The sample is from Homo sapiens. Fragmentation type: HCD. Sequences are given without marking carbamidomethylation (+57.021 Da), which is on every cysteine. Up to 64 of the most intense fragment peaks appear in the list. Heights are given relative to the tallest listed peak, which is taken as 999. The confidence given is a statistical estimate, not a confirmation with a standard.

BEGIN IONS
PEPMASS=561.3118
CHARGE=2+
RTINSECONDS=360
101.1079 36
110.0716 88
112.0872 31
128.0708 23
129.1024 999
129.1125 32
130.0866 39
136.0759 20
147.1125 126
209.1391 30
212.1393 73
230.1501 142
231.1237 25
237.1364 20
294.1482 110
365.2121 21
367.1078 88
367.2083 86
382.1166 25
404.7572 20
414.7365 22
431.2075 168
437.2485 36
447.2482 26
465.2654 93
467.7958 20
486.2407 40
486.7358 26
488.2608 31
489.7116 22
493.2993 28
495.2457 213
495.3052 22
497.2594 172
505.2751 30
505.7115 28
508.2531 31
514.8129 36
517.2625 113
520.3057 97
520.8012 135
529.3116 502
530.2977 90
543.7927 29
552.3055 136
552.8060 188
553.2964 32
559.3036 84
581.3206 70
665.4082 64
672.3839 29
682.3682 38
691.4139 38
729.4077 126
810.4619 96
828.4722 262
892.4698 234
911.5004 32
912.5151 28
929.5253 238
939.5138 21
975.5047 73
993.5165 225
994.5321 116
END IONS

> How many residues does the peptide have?
Residue count: 9.

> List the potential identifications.
  KTYGIKHM[+15.9949]K, confident

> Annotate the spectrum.
101.1079 -> a1, 110.0716 -> H immonium, 129.1024 -> y1-H2O, 130.0866 -> y1-NH3, 136.0759 -> Y immonium, 147.1125 -> y1, 212.1393 -> b2-H2O, 230.1501 -> b2, 294.1482 -> y2, 365.2121 -> y6++, 367.2083 -> y3-CH4SO, 414.7365 -> b7++, 431.2075 -> y3, 465.2654 -> y8-CH4SO++, 488.2608 -> b8++, 495.3052 -> y4-CH4SO, 497.2594 -> y8++, 529.3116 -> p-CH4SO++, 552.3055 -> p-H2O++, 559.3036 -> y4, 665.4082 -> y6-CH4SO, 672.3839 -> y5, 691.4139 -> b6, 729.4077 -> y6, 810.4619 -> b7-H2O, 828.4722 -> b7, 892.4698 -> y7, 929.5253 -> y8-CH4SO, 975.5047 -> b8, 993.5165 -> y8

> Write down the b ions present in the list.
b2, b6, b7 and b8.